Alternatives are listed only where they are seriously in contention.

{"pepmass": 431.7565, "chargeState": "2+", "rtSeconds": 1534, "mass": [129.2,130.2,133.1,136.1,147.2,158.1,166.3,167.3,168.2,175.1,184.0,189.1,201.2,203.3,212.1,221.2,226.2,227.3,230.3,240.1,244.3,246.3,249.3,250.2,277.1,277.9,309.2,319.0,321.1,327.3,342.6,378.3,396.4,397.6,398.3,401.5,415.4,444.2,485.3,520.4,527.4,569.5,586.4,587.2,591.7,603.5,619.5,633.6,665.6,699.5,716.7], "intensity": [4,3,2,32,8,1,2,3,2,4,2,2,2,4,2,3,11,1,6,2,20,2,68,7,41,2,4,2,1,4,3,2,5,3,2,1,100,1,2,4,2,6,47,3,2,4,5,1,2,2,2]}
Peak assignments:
y1 +K	147.2
y2 +P	244.3
y5 +TQL	586.4
b2 +LY	277.1
b5 +TQL	619.5
y1-18	129.2
y2-18	226.2
a2	249.3
imm Y	136.1
y5 13C	587.2
Assignment: LYTQLPK, probability 80%

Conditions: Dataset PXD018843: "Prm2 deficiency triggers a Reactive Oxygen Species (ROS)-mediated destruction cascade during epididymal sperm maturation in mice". The sample was obtained from Mus musculus. Digestion of the proteins employed trypsin. How were the spectra acquired? On LTQ Orbitrap Elite, using CID. Fragment tolerance: 0.5 m/z.